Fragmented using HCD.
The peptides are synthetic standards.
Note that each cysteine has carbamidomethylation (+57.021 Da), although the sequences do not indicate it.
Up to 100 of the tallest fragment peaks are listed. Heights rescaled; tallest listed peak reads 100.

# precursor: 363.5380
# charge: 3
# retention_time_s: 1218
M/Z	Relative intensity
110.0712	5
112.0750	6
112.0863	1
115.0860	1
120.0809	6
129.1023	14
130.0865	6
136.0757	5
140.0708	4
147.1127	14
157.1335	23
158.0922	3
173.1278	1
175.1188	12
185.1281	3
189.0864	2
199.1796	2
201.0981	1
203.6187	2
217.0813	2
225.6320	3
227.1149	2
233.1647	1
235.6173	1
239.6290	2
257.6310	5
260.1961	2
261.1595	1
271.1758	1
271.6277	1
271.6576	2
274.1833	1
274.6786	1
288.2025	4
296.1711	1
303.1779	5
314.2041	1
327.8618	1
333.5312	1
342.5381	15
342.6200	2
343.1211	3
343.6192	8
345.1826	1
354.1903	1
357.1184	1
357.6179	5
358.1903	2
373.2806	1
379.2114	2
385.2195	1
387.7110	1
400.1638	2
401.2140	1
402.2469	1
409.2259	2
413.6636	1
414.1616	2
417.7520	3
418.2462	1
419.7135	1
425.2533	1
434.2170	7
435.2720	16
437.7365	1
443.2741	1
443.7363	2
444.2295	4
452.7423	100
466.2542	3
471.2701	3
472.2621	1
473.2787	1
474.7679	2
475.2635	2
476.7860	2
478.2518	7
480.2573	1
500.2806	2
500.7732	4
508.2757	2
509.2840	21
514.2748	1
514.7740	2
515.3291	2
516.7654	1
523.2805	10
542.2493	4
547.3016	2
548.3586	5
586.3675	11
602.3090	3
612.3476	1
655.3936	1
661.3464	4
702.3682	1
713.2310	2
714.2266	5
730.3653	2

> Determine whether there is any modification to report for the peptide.
No modification to report.

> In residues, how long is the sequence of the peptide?
It contains 9 residues.

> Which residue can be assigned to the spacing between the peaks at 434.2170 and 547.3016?
Delta = 113.0846; match: leucine or isoleucine (L/I) (residue mass 113.0841).

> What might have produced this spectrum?
AISRNLMQR
Probability: 99%
Runners-up: n/a

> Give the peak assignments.
m/z 112.0863: imm R-NH3
m/z 157.1335: a_2
m/z 158.0922: y_1-NH3
m/z 175.1188: y_1
m/z 185.1281: b_2
m/z 271.6576: b_5^2
m/z 303.1779: y_2
m/z 409.2259: y_6^2
m/z 434.2170: y_3
m/z 443.7363: y_7-H2O^2
m/z 444.2295: y_7-NH3^2
m/z 452.7423: y_7^2
m/z 471.2701: internal-ISRN
m/z 500.2806: y_8-H2O^2
m/z 500.7732: y_8-NH3^2
m/z 509.2840: y_8^2
m/z 547.3016: y_4
m/z 655.3936: b_6
m/z 661.3464: y_5

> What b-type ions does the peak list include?
b2, b5 and b6.

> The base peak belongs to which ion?
The ion y_7^2 gives the peak at m/z 452.7423; it corresponds to the last 7 residues (SRNLMQR), charge 2+.